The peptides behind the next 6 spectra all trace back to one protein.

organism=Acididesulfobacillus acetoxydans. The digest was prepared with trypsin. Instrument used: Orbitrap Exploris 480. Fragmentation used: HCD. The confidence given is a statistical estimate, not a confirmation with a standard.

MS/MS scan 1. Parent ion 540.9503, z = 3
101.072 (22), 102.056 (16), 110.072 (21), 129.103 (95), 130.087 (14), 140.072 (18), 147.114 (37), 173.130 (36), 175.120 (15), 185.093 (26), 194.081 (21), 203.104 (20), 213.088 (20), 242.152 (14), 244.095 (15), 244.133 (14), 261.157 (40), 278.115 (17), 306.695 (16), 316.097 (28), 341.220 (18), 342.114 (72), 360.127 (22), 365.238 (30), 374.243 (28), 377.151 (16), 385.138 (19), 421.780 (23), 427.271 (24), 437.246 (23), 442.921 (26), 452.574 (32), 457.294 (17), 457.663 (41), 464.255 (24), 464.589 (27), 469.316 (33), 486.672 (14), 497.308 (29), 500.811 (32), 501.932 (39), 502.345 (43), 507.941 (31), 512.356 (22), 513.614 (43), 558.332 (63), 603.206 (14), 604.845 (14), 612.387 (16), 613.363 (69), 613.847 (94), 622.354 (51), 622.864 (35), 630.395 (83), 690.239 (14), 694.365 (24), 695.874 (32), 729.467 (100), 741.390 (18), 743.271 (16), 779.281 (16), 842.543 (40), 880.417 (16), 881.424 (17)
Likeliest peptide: ETM(ox)QDSALVQKINK [0.99]
Peak annotations: 147.114: y(1)+ +K | 261.157: y(2)+ +N | 374.243: y(3)+ +I | 630.395: y(5)+ +QK | 729.467: y(6)+ +V | 365.238: y(6)++ | 842.543: y(7)+ +L | 421.780: y(7)++ | 457.294: y(8)++ +A | 500.811: y(9)++ +S | 558.332: y(10)++ +D | 622.354: y(11)++ +Q | 695.874: y(12)++ +M(ox) | 464.255: y(12)+++ | 779.281: b(7)+ | 129.103: y(1)-H2O+ | 130.087: y(1)-NH3+ | 244.133: y(2)-NH3+ | 613.363: y(5)-NH3+ | 613.847: y(11)-NH3++ | 213.088: b(2)-H2O+ | 360.127: b(3)-H2O+ | 603.206: b(5)-H2O+ | 690.239: b(6)-H2O+ | 102.056: a(1)+ | 203.104: a(2)+ | 244.095: internal QD | 341.220: internal LVQ | 377.151: internal TM(ox)Q | 469.316: internal LVQK | 101.072: imm Q | 464.589: y(12)+++ 13C

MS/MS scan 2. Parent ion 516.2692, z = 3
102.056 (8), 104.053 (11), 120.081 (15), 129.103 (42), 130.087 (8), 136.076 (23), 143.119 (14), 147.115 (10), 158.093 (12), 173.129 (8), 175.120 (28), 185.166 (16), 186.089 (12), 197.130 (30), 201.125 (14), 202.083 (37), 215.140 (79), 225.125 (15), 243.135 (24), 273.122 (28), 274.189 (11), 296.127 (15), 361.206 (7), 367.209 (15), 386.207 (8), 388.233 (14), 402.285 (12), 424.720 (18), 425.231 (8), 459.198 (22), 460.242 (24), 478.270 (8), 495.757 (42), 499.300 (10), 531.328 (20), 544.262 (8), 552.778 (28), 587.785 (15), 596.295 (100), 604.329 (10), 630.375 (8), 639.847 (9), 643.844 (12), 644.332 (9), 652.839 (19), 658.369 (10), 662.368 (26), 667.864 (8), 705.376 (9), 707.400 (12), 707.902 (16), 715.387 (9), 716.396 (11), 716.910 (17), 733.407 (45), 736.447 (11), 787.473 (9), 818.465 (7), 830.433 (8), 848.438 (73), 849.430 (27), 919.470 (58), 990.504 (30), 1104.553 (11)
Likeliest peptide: ELISNAADAMEKVR [0.99]
Peak annotations: 175.120: y(1)+ +R | 274.189: y(2)+ +V | 402.285: y(3)+ +K | 531.328: y(4)+ +E | 662.368: y(5)+ +M | 733.407: y(6)+ +A | 367.209: y(6)++ | 848.438: y(7)+ +D | 424.720: y(7)++ | 919.470: y(8)+ +A | 460.242: y(8)++ | 990.504: y(9)+ +A | 495.757: y(9)++ | 1104.553: y(10)+ +N | 552.778: y(10)++ | 596.295: y(11)++ +S | 652.839: y(12)++ +I | 243.135: b(2)+ +EL | 158.093: y(1)-NH3+ | 544.262: y(10)-NH3++ | 587.785: y(11)-NH3++ | 644.332: y(12)-NH3++ | 225.125: b(2)-H2O+ | 102.056: a(1)+ | 215.140: a(2)+ | 173.129: internal IS-CO | 186.089: internal NA | 201.125: internal IS | 202.083: internal SN | 273.122: internal SNA | 386.207: internal ISNA | 104.053: imm M

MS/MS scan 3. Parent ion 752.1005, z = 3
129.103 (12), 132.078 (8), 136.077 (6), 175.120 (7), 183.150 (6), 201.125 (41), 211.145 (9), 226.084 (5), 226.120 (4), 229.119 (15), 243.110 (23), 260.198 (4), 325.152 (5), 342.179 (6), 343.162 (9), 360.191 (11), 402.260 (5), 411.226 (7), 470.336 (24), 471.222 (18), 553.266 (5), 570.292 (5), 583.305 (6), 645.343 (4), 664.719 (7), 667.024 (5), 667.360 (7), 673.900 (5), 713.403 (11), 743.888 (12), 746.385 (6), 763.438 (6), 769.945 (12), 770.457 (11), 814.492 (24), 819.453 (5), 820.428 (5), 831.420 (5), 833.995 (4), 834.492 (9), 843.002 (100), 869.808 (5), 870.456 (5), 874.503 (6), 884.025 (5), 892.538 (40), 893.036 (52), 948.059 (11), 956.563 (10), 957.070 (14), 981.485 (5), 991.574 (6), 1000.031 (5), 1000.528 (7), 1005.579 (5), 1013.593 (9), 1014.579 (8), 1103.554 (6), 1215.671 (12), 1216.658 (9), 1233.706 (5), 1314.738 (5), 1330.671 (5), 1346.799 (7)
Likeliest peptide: DLNQVGPAILEINRNHPLIK [0.99]
Peak annotations: 260.198: y(2)+ +IK | 470.336: y(4)+ +PL | 991.574: y(8)+ | 1233.706: y(10)+ +EI | 1346.799: y(11)+ +L | 673.900: y(11)++ | 814.492: y(14)++ +PAI | 843.002: y(15)++ +G | 892.538: y(16)++ +V | 956.563: y(17)++ +Q | 1013.593: y(18)++ +N | 229.119: b(2)+ +DL | 343.162: b(3)+ +N | 471.222: b(4)+ +Q | 570.292: b(5)+ +V | 129.103: y(1)-H2O+ | 833.995: y(15)-H2O++ | 834.492: y(15)-NH3++ | 884.025: y(16)-NH3++ | 948.059: y(17)-NH3++ | 325.152: b(3)-H2O+ | 553.266: b(5)-NH3+ | 201.125: a(2)+ | 183.150: internal PL-CO | 211.145: internal PL | 226.120: internal GPA | 243.110: internal NQ | 342.179: internal NQV | 893.036: y(16)++ 13C | 957.070: y(17)++ 13C

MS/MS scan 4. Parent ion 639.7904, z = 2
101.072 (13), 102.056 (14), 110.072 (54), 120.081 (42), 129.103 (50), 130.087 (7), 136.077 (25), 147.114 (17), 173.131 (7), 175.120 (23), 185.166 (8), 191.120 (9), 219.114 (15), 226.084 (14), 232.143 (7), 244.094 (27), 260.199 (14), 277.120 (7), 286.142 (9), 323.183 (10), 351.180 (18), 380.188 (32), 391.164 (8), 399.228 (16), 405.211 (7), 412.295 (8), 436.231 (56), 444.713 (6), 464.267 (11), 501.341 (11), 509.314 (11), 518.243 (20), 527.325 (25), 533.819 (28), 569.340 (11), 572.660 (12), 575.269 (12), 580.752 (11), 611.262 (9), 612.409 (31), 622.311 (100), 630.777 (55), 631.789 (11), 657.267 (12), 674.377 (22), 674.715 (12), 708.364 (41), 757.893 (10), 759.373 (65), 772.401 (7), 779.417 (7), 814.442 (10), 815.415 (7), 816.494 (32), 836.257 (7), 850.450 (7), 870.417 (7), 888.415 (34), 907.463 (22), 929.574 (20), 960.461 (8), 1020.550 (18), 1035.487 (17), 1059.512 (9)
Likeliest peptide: ENFEHWGFGR [0.99]
Peak annotations: 175.120: y(1)+ +R | 232.143: y(2)+ +G | 436.231: y(4)+ +GF | 622.311: y(5)+ +W | 759.373: y(6)+ +H | 380.188: y(6)++ | 888.415: y(7)+ +E | 444.713: y(7)++ | 1035.487: y(8)+ +F | 518.243: y(8)++ | 575.269: y(9)++ +N | 244.094: b(2)+ +EN | 391.164: b(3)+ +F | 657.267: b(5)+ +EH | 226.084: b(2)-H2O+ | 102.056: a(1)+ | 277.120: internal FE | 110.072: imm H | 120.081: imm F
Probable second peptide in the scan: AAAHLSLDAGILK [z=2] - 147.114: y(1)+ | 260.199: y(2)+ | 351.180: b(4)+ | 464.267: b(5)+ | 501.341: y(5)+ | 816.494: y(8)+ | 850.450: b(9)+ | 907.463: b(10)+ | 929.574: y(9)+ | 1020.550: b(11)+

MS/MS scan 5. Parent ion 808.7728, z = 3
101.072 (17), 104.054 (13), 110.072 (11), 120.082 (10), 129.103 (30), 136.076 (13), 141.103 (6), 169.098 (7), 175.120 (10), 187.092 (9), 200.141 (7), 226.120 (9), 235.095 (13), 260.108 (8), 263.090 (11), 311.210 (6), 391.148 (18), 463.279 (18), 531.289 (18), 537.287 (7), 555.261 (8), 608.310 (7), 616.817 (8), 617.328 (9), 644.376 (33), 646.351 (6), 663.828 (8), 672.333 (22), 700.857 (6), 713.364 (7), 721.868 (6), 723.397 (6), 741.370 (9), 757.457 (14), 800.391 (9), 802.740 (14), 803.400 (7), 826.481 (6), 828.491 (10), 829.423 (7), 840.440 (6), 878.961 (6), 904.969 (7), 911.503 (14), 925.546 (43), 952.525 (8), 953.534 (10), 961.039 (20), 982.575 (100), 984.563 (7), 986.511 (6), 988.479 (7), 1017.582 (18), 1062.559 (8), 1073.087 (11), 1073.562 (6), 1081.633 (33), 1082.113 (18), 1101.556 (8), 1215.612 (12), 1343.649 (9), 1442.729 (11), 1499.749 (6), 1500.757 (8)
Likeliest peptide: MMQLVNRDLNQVGPAILEINR [0.99]
Peak annotations: 175.120: y(1)+ +R | 531.289: y(4)+ +EIN | 644.376: y(5)+ +L | 757.457: y(6)+ +I | 828.491: y(7)+ +A | 925.546: y(8)+ +P | 463.279: y(8)++ | 982.575: y(9)+ +G | 1081.633: y(10)+ +V | 911.503: y(16)++ | 961.039: y(17)++ +V | 1017.582: y(18)++ +L | 263.090: b(2)+ +MM | 391.148: b(3)+ +Q | 988.479: b(8)+ | 1101.556: b(9)+ +L | 1215.612: b(10)+ +N | 608.310: b(10)++ | 1343.649: b(11)+ +Q | 672.333: b(11)++ | 1442.729: b(12)+ +V | 721.868: b(12)++ | 1499.749: b(13)+ +G | 952.525: y(17)-NH3++ | 1073.087: y(19)-NH3++ | 663.828: b(11)-NH3++ | 713.364: b(12)-NH3++ | 741.370: b(13)-H2O++ | 235.095: a(2)+ | 1073.562: a(9)+ | 141.103: internal PA-CO | 169.098: internal PA | 226.120: internal GPA | 260.108: internal MQ | 101.072: imm Q | 104.054: imm M | 1500.757: b(13)+ 13C

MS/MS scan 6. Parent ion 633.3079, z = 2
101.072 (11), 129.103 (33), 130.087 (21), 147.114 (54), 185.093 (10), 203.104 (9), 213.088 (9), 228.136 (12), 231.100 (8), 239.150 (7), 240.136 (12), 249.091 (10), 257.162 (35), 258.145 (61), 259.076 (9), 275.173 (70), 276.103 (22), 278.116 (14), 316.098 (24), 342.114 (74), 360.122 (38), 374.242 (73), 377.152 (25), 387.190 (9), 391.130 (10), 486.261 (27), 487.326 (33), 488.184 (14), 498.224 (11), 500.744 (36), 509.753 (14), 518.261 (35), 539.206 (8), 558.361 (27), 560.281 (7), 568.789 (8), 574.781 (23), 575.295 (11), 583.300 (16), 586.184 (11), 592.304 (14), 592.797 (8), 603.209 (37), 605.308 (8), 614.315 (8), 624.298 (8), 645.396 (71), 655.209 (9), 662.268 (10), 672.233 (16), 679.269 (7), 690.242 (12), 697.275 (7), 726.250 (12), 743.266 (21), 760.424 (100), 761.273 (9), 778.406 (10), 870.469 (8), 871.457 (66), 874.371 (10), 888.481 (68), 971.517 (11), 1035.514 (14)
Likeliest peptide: ETM(ox)QDSALVQK [0.99]
Peak annotations: 147.114: y(1)+ +K | 275.173: y(2)+ +Q | 374.242: y(3)+ +V | 487.326: y(4)+ +L | 558.361: y(5)+ +A | 645.396: y(6)+ +S | 760.424: y(7)+ +D | 888.481: y(8)+ +Q | 1035.514: y(9)+ +M(ox) | 518.261: y(9)++ | 568.789: y(10)++ +T | 231.100: b(2)+ +ET | 129.103: y(1)-H2O+ | 130.087: y(1)-NH3+ | 257.162: y(2)-H2O+ | 258.145: y(2)-NH3+ | 870.469: y(8)-H2O+ | 871.457: y(8)-NH3+ | 971.517: y(9)-CH4SO+ | 486.261: y(9)-CH4SO++ | 509.753: y(9)-NH3++ | 560.281: y(10)-NH3++ | 213.088: b(2)-H2O+ | 360.122: b(3)-H2O+ | 488.184: b(4)-H2O+ | 603.209: b(5)-H2O+ | 690.242: b(6)-H2O+ | 761.273: b(7)-H2O+ | 874.371: b(8)-H2O+ | 203.104: a(2)+ | 624.298: precursor-H2O++ | 228.136: internal VQ | 249.091: internal TM(ox) | 276.103: internal M(ox)Q | 377.152: internal TM(ox)Q | 387.190: internal DSAL | 391.130: internal M(ox)QD | 101.072: imm Q

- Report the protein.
  Chaperone protein HtpG (htpG, A0A8S0XBU3).

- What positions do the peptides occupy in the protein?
  ELISNAADAMEKVR (35-48), ENFEHWGFGR (270-279), ETMQDSALVQK (324-334), ETMQDSALVQKINK (324-337), MMQLVNRDLNQVGPAILEINR (539-559), DLNQVGPAILEINRNHPLIK (546-565).

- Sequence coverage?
  Sequence coverage: 65/615 residues, 11%.